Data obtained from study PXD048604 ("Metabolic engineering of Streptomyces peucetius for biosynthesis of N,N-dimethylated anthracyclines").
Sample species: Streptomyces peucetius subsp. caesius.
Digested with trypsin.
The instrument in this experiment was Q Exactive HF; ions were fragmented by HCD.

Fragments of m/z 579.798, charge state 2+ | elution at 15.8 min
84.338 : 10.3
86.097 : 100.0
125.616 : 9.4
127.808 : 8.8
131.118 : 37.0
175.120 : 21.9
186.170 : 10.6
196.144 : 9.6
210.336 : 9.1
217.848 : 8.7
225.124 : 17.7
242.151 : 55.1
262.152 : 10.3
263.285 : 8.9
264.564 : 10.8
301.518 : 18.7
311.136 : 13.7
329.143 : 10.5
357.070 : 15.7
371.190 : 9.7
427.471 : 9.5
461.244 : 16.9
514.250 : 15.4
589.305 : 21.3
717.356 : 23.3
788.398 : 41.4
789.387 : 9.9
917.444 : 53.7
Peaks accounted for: 86.097 [Imm-L/I]; 242.151 [b2]; 917.444 [y8]; 788.398 [y7]; 717.356 [y6]; 175.120 [y1]; 589.305 [y5]; 225.124 [b2-NH3]; 461.244 [y4]; 514.250 [y9-H2O(2+)]; 311.136 [int. QEA-H2O]; 329.143 [int. QEA]; 262.152 [y2]; 371.190 [b3]
Match: LQEAQQAQSR (high, 99%)
Mods: none
Formula: C46H79N17O18
Calculated monoisotopic mass: 1157.5789 Da
Explained intensity: 70%
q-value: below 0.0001
Neutral mass: 1157.581 Da